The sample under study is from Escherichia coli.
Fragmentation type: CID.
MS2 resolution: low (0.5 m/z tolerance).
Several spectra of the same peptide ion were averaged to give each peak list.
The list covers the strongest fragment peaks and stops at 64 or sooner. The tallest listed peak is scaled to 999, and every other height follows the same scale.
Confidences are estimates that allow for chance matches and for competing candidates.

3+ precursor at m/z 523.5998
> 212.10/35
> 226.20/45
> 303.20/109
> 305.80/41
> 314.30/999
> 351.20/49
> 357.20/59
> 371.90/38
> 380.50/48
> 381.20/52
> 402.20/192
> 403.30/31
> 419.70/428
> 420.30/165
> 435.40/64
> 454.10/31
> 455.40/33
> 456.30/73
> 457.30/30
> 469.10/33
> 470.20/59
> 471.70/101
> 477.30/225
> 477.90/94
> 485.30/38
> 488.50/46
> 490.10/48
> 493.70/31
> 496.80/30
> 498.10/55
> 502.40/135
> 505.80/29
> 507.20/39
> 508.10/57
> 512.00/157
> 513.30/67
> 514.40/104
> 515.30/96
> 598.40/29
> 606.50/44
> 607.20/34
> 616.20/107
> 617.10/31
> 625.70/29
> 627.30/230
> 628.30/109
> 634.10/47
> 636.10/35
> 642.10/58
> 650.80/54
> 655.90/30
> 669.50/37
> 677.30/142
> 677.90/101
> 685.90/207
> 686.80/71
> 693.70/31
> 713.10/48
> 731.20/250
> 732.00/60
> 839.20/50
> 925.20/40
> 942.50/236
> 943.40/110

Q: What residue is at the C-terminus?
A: R (arginine).

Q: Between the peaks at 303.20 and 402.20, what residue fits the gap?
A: The difference is 99.00, which corresponds to valine (V), residue mass 99.07.

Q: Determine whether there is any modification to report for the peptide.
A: No modifications to list.

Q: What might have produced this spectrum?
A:
#1 VVASMQDPNPQVAGR, probability 99%

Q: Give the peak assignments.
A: 303.20 is y(3); 314.30 is y(6)++; 357.20 is b(4); 402.20 is y(4); 403.30 is y(4) M+1; 419.70 is y(8)++; 470.20 is b(5)-H2O; 471.70 is b(9)++; 477.30 is y(9)++; 616.20 is b(6); 617.10 is b(6) M+1; 627.30 is y(6); 628.30 is y(6) M+1; 677.30 is y(13)-NH3++ or y(13)-H2O++; 685.90 is y(13)++; 731.20 is b(7); 942.50 is b(9); 943.40 is b(9) M+1

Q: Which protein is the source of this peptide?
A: Riboflavin biosynthesis protein RibD (ribD, P25539), residues 96 to 110.

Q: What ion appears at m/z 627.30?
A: m/z 627.30: y(6), the last 6 residues (PQVAGR), charge 1+.

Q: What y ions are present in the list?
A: y3, y4, y6, y8, y9 and y13.

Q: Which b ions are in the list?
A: b4, b6, b7 and b9.